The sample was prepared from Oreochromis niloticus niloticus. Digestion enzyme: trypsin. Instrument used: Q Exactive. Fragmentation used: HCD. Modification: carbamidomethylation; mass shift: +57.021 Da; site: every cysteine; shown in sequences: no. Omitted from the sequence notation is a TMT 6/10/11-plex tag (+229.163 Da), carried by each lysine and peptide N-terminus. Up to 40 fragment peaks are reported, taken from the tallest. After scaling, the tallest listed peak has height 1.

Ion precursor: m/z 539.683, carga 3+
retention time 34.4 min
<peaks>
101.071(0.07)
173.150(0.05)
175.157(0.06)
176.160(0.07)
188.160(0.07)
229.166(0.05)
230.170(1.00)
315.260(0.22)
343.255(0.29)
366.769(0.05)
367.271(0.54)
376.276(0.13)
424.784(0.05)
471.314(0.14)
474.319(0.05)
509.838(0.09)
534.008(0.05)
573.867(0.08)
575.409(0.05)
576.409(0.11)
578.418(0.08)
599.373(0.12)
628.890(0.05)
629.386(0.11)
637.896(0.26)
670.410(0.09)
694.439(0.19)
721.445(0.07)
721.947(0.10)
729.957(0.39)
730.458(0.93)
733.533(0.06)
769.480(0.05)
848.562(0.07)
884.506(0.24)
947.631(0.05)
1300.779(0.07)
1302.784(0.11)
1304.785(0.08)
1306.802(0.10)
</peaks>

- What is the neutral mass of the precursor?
  1616.027 Da; that is (m/z − 1.00728) times 3.

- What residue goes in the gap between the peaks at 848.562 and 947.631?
  The gap comes to 99.069. The residue that fits is valine (V), residue mass 99.068.

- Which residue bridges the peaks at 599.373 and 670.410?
  The observed gap, 71.037, agrees with the residue mass of alanine (A), 71.037.

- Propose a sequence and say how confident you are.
  IQQAVDKK
Posterior probability: 99%

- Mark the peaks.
  101.071 = Imm-Q, 230.170 = intact tag, 315.260 = a1+, 343.255 = b1+, 367.271 = y2++, 376.276 = y1+, 424.784 = y3++, 471.314 = b2+, 474.319 = y4++, 509.838 = y5++, 534.008 = precursor-NH3+++, 573.867 = y6++, 599.373 = b3+, 628.890 = y7-H2O++, 629.386 = y7-NH3++, 637.896 = y7++, 670.410 = b4+, 733.533 = y2+, 769.480 = b5+, 848.562 = y3+, 884.506 = b6+, 947.631 = y4+

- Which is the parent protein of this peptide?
  Beta-enolase (ENO3, A0A669C1U1), residues 358 to 365.